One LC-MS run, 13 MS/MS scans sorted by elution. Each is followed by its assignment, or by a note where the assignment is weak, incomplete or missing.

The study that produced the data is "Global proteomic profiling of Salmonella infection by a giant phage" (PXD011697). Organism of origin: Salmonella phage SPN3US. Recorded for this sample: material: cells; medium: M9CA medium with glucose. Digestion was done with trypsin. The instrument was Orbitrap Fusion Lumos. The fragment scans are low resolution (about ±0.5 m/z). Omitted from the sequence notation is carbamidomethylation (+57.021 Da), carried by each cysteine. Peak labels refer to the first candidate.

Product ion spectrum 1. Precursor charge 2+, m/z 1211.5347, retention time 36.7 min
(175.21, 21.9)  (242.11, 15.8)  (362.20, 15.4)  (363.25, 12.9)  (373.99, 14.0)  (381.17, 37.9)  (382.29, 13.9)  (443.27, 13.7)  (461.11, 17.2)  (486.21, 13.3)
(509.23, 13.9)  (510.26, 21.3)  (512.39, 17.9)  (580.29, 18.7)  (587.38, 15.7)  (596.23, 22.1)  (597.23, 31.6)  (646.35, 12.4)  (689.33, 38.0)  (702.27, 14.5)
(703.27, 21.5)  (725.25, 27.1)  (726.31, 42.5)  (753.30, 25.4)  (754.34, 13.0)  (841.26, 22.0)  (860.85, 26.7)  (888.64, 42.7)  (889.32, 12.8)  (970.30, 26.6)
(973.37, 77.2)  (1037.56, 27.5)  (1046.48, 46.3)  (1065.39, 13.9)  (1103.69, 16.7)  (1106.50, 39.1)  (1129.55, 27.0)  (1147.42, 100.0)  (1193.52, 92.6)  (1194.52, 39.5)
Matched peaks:
373.99: y4
1106.50: y10
725.25: y14++
860.85: y16++
1046.48: y19++
587.38: b5
702.27: b6
973.37: b8
646.35: y6-NH3
1037.56: y19-H2O++
841.26: b7-NH3
Leading candidate: TNDQQDRDGNGDRAESW(+31.99)AVGAK
Match confidence: doubtful

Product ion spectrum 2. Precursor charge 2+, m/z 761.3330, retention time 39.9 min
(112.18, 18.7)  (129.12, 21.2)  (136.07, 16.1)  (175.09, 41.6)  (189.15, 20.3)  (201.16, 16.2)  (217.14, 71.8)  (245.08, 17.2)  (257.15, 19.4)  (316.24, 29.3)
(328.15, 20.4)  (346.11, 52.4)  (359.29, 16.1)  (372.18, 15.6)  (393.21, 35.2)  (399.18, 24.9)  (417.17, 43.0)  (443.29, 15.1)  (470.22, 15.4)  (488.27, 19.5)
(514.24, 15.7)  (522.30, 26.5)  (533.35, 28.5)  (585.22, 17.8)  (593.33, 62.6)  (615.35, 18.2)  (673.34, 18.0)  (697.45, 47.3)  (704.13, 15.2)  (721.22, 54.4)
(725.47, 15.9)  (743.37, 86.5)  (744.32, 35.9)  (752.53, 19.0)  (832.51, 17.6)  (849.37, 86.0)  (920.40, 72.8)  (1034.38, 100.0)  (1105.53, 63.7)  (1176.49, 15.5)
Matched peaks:
175.09: y1
393.21: y2
522.30: y3
593.33: y4
721.22: y5
849.37: y6
920.40: y7
1034.38: y8
1105.53: y9
1176.49: y10
217.14: b2
346.11: b3
417.17: b4
488.27: b5
673.34: b7
328.15: b3-H2O
399.18: b4-H2O
470.22: b5-H2O
585.22: b6-NH3
189.15: a2
752.53: precursor-H2O++
Leading candidate: TDEAANAQQAEW(+31.99)R
Match confidence: fairly confident
Intensity explained: 65%

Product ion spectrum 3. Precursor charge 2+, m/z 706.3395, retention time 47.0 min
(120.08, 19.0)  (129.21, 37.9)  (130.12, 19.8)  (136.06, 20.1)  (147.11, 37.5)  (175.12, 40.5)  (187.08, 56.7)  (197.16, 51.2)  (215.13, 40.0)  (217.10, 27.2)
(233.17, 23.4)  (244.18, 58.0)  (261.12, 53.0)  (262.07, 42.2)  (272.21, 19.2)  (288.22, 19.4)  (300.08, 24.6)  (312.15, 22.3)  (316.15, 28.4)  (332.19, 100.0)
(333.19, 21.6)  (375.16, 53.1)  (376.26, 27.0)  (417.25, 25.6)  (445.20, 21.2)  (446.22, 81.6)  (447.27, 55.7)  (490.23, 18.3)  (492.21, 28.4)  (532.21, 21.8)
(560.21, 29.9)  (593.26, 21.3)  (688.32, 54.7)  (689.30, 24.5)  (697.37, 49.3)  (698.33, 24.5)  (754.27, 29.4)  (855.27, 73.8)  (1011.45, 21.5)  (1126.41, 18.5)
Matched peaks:
147.11: y1
754.27: y7
855.27: y8
1011.45: y10
1126.41: y11
215.13: b2
129.21: y1-H2O
492.21: y4-NH3
593.26: y5-NH3
197.16: b2-H2O
187.08: a2
Leading candidate: ITADGVTGSTW(+31.99)SGK
Match confidence: fairly confident
Intensity explained: 29%

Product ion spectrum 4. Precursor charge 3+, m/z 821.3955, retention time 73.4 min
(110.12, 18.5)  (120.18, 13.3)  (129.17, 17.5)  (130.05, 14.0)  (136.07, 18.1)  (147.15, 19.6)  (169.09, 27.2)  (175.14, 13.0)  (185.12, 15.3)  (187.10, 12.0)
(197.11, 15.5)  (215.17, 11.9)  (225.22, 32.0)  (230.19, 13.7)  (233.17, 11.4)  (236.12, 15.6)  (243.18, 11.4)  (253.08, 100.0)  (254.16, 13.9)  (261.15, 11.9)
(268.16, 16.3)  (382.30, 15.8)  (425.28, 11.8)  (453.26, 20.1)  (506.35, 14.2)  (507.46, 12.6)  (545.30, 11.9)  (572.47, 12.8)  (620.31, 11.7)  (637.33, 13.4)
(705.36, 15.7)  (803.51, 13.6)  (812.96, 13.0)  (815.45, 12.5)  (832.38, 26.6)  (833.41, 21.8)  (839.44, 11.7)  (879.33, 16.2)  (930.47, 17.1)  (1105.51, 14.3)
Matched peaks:
147.15: y1
506.35: y4
620.31: y5
832.38: y7
879.33: y15++
1105.51: y20++
253.08: b2
705.36: b7
572.47: b11++
129.17: y1-H2O
225.22: a2
110.12: imm H
136.07: imm Y
Leading candidate: DHPAVNAPVIEMMSHPDNPYVK via the M+1 peak
Match confidence: fairly confident
Intensity explained: 45%

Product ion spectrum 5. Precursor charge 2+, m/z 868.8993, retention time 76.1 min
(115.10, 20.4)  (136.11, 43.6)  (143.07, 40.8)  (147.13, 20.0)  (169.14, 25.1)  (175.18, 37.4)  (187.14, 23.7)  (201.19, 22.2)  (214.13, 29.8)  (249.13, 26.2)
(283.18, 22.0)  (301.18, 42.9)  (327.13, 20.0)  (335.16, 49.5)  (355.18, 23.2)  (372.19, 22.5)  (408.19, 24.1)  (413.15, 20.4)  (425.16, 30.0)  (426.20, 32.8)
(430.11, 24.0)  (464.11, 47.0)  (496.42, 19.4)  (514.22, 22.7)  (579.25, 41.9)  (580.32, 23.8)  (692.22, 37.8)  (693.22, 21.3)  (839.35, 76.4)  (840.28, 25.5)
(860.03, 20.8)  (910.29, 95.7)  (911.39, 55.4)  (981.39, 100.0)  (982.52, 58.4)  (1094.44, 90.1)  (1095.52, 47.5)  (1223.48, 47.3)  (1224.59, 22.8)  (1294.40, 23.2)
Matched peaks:
175.18: y1
335.16: y2
464.11: y3
579.25: y4
692.22: y5
839.35: y6
910.29: y7
981.39: y8
1094.44: y9
1223.48: y10
1294.40: y11
143.07: b2
214.13: b3
514.22: b6
425.16: b5-H2O
426.20: b5-NH3
115.10: a2
860.03: precursor-H2O++
693.22: y5 iso1
840.28: y6 iso1
911.39: y7 iso1
982.52: y8 iso1
1095.52: y9 iso1
1224.59: y10 iso1
Leading candidate: AAAN(+0.98)NAELAAFIDECR
Match confidence: tentative
Other contenders: AAANN(+0.98)AELAAFIDECR [doubtful]
The site of the modification is ambiguous.

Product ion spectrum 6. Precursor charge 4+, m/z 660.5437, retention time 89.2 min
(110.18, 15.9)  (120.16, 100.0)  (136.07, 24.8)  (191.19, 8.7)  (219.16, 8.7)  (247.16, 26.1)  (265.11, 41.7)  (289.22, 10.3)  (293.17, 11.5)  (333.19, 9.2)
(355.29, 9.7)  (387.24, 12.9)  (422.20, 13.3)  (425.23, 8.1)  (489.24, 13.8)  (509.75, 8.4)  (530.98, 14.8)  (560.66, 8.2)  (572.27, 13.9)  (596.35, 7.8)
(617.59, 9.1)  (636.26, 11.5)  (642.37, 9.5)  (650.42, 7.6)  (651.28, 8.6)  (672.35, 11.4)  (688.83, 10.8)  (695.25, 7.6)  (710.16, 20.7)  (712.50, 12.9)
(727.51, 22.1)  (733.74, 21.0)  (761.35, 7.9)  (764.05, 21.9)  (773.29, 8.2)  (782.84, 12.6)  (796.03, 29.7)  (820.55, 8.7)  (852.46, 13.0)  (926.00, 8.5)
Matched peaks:
289.22: y2
489.24: y4
636.26: y5
773.29: y6
387.24: y6++
727.51: y12++
796.03: y13++
852.46: y14++
926.00: y15++
672.35: y16+++
710.16: y17+++
782.84: y19+++
293.17: b2
422.20: b3-H2O
265.11: a2
110.18: imm H
120.16: imm F
136.07: imm Y
Leading candidate: EYFANYFLHMSDVTFHM(+15.99)AENR via the M+1 peak
Match confidence: confident
Intensity explained: 60%

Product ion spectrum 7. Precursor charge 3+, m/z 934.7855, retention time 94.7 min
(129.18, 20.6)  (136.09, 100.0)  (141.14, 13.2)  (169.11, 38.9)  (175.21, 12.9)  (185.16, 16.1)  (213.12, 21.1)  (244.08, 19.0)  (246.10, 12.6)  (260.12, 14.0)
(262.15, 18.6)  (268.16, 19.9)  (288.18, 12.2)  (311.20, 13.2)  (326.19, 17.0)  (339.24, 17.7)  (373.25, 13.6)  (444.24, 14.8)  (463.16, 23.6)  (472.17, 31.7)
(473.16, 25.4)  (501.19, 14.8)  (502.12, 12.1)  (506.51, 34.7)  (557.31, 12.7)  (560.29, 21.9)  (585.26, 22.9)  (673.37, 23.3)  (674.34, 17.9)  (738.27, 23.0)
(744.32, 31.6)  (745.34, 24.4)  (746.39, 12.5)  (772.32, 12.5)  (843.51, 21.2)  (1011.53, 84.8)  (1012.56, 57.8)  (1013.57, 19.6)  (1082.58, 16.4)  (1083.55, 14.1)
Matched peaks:
260.12: y2
560.29: y6
673.37: y7
744.32: y8
843.51: y9
1011.53: y11
506.51: y11++
1082.58: y12
244.08: b3
472.17: b5
585.26: b6
136.09: imm Y
1012.56: y11 iso1
1083.55: y12 iso1
Leading candidate: AGDEVICFDPSYDSYAPAVALSGGVLK via the M+1 peak
Match confidence: confident
Intensity explained: 52%

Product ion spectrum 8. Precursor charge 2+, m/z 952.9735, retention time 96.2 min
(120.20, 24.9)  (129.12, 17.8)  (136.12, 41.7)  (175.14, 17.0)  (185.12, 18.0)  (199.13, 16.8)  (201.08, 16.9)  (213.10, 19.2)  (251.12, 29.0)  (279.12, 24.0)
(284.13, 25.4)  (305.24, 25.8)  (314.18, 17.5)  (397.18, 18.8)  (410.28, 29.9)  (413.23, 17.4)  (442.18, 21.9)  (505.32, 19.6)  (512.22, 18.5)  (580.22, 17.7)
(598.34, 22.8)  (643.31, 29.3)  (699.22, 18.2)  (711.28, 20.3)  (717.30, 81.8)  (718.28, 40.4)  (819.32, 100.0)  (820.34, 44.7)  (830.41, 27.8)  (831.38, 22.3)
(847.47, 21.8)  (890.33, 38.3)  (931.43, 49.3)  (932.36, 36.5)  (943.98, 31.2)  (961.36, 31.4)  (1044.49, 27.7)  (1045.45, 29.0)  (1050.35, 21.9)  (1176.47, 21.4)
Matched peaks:
305.24: y3
505.32: y5
717.30: y7
830.41: y8
931.43: y9
1044.49: y10
279.12: b2
442.18: b3
129.12: y1-H2O
699.22: y7-H2O
598.34: b5-H2O
711.28: b6-H2O
251.12: a2
136.12: imm Y
718.28: y7 iso1
932.36: y9 iso1
Leading candidate: DYYSSLMLTLPDSITGK via the M+1 peak
Match confidence: confident
Intensity explained: 44%

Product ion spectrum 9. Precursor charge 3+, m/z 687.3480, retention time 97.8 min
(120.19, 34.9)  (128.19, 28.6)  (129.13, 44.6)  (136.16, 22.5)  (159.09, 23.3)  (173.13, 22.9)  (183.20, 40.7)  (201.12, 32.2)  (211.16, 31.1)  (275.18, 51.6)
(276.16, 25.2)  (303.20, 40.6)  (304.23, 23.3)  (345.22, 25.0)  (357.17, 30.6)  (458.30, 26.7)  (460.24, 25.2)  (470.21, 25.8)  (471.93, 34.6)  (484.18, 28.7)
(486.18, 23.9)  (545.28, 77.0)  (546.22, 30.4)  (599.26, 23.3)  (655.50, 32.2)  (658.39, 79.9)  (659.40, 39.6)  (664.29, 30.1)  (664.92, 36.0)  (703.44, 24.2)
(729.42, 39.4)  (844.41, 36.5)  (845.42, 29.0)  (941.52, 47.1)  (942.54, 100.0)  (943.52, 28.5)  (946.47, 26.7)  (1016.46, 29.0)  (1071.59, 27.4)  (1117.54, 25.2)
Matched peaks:
345.22: y3
173.13: y3++
458.30: y4
545.28: y5
658.39: y6
729.42: y7
844.41: y8
1016.46: y10
1117.54: y11
664.29: y13++
129.13: a2
120.19: imm F
546.22: y5 iso1
659.40: y6 iso1
Leading candidate: GVDNEAFPLTGDN(+0.98)ALSLLGR
Match confidence: fairly confident
Intensity explained: 39%

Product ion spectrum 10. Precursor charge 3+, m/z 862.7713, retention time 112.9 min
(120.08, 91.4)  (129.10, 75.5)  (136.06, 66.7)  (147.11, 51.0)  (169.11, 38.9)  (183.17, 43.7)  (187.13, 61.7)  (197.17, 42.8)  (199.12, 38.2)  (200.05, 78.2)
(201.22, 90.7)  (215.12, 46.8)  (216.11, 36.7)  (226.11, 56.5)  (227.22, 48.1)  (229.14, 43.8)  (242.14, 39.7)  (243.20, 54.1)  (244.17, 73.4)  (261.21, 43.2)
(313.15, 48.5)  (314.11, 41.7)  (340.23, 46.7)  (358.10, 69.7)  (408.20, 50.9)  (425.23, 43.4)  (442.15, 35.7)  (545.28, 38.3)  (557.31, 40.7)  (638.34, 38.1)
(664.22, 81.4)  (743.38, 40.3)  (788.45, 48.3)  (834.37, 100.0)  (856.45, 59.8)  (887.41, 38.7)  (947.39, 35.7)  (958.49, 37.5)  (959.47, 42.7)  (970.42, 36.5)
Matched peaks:
147.11: y1
545.28: y5
788.45: y7
887.41: y8
958.49: y9
187.13: b3++
664.22: b5
129.10: y1-H2O
242.14: y2-H2O
856.45: precursor-H2O+++
120.08: imm F
136.06: imm Y
Leading candidate: EKDYQSCLQFISQAVDQLATLK via the M+1 peak
Match confidence: leaning

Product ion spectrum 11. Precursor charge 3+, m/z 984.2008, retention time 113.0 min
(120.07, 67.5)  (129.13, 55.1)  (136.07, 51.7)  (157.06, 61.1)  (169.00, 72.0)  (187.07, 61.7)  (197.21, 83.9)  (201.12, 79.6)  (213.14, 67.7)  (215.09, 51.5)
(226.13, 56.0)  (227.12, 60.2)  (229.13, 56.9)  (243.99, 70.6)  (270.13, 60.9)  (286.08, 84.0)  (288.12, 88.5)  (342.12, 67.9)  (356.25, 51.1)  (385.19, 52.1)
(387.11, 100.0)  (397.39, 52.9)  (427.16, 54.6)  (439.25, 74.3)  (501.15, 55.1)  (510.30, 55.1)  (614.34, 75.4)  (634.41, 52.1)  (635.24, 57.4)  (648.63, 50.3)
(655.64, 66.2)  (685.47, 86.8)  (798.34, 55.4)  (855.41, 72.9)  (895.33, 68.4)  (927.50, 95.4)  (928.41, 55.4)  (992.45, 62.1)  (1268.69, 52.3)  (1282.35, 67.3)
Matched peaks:
243.99: y2
501.15: y4
614.34: y5
685.47: y6
798.34: y7
927.50: y8
1268.69: y11
992.45: y17++
1282.35: y23++
855.41: y23+++
157.06: b2
286.08: b3
387.11: b4
226.13: y2-H2O
129.13: a2 or y1-H2O
928.41: y8 iso1
Leading candidate: VGETPVSILAHTLDM(+15.99)TPMIEIAITRPK via the M+1 peak
Match confidence: fairly confident
Intensity explained: 42%

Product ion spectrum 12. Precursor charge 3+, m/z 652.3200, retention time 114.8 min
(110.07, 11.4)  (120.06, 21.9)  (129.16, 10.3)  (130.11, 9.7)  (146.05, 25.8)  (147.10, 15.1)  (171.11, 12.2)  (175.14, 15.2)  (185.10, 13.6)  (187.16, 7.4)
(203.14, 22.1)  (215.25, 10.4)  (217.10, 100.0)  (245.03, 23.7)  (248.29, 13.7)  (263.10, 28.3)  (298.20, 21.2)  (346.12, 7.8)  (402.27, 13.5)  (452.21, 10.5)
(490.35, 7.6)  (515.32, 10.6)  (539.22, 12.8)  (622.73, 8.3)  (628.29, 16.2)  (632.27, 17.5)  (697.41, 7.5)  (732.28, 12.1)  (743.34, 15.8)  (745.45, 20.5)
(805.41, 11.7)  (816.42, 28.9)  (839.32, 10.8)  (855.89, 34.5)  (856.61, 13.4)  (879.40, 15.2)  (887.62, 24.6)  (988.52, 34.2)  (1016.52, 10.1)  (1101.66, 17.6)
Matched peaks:
248.29: y2
490.35: y4
732.28: y6
879.40: y7
1016.52: y8
697.41: y11++
805.41: y13++
855.89: y14++
245.03: b2
346.12: b3
539.22: b9++
129.16: y1-H2O
217.10: a2
110.07: imm H
120.06: imm F
Leading candidate: (+26.02)-AFTSEEFTHFLEELTK
Match confidence: fairly confident
Intensity explained: 42%

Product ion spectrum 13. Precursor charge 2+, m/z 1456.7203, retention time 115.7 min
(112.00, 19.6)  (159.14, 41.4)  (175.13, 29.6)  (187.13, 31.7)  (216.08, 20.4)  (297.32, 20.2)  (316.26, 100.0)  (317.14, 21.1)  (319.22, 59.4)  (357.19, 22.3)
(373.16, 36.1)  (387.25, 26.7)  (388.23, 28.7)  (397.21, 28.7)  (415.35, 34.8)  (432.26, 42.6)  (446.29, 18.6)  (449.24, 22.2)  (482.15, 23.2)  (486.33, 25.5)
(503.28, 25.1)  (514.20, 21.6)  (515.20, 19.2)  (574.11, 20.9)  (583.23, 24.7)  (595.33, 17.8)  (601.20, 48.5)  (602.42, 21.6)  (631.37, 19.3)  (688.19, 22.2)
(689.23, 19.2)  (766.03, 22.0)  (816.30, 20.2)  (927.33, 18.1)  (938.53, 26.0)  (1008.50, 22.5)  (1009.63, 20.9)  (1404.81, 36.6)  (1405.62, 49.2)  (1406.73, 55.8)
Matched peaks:
175.13: y1
319.22: y3
432.26: y4
503.28: y5
1008.50: y10
1404.81: y14
187.13: b2
316.26: b3
415.35: b4
486.33: y5-NH3
397.21: b4-H2O
159.14: a2
387.25: a4
Leading candidate: SVEVQSPDCLDYLPVSIASEFAAIGSR via the M+2 peak
Match confidence: fairly confident
Intensity explained: 43%